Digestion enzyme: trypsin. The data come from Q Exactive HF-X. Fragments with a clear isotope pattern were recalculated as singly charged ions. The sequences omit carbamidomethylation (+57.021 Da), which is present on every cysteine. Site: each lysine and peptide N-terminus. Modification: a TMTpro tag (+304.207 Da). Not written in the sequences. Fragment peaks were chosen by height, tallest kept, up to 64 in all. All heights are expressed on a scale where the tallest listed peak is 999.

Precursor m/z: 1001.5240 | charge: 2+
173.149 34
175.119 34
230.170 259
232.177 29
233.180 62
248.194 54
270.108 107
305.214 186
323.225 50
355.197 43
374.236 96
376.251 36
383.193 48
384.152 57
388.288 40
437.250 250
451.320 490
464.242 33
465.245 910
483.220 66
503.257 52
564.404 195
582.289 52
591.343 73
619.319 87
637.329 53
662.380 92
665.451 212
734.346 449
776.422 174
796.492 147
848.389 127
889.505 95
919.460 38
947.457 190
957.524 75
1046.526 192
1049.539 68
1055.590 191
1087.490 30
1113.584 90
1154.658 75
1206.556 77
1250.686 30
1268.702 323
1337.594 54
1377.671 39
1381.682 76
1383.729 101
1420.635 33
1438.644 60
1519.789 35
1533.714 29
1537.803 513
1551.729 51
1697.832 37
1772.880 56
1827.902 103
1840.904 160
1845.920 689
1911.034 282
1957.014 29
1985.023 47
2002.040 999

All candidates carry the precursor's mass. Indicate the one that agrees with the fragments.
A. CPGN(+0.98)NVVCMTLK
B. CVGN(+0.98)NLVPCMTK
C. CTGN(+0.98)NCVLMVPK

A, peptide CPGN(+0.98)NVVCMTLK.

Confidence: 99%
What each peak is: int(PGN(+0.98)) 270.108; cleaved tag 305.214; int(PGN(+0.98)N) 384.152; a1 437.250; y1 451.320; b1 465.245; int(PGN(+0.98)NV) 483.220; y2 564.404; int(PGN(+0.98)NVV) 582.289; b3 619.319; y3 665.451; b4 734.346; y4 796.492; b5 848.389; a6 919.460; b6 947.457; b7 1046.526; y6 1055.590; y7 1154.658; b8 1206.556; y8-18 1250.686; y8 1268.702; b9 1337.594; y9 1383.729; b10-18 1420.635; b10 1438.644; y11-18 1519.789; b11-18 1533.714; y11 1537.803; b11 1551.729; parent 2002.040